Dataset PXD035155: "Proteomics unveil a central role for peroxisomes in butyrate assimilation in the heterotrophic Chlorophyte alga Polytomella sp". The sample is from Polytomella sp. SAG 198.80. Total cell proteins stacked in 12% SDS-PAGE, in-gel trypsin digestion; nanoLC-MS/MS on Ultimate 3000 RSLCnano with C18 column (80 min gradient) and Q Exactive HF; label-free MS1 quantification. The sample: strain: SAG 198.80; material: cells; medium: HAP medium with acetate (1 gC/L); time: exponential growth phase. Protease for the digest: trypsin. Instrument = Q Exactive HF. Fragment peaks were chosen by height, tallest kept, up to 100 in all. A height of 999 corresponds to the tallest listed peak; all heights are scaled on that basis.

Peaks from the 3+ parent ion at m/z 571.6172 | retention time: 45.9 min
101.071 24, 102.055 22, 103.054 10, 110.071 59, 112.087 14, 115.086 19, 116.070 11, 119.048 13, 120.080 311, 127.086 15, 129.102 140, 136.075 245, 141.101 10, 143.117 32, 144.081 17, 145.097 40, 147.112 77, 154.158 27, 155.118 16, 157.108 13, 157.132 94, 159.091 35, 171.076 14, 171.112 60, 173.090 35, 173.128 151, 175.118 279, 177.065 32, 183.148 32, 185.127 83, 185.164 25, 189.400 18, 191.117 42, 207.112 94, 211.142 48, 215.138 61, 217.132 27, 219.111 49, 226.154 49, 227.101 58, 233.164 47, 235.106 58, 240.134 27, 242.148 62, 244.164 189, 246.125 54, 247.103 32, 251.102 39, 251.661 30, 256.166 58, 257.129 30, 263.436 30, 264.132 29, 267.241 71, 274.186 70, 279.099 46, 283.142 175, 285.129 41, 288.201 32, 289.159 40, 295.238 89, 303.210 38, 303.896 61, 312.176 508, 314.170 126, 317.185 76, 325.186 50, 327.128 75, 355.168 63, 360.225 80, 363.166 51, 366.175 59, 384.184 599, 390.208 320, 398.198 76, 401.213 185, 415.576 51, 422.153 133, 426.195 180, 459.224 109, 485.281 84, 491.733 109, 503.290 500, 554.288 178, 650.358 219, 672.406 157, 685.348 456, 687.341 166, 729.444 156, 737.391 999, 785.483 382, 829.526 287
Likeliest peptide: ALELYDGDVSFLTNR (near certain)
Modified residues: none | Molecular formula: C76H117N19O26 | Theoretical neutral mass: 1711.8417 Da | Precursor error: -7.0 ppm | Matched intensity: 33% | Backbone bonds with an ion: 8 of 14 | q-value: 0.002 | Protein match: STI1 domain-containing protein (PPAR00522_LOCUS22116, A0A7S0VN33) | Position in protein: 293-307 | Observed mass: 1711.830 Da | Order taken from the database: A1-L2, L4-V9
Assignments: 102.055 (imm(E)) | 112.087 (imm(R-NH3)) | 120.080 (imm(F)) | 136.075 (imm(Y)) | 157.108 (y1-H2O) | 157.132 (a2) | 175.118 (y1) | 185.127 (b2) | 289.159 (y2) | 314.170 (b3) | 390.208 (y3) | 485.281 (y4-H2O) | 503.290 (y4) | 650.358 (y5) | 737.391 (y6)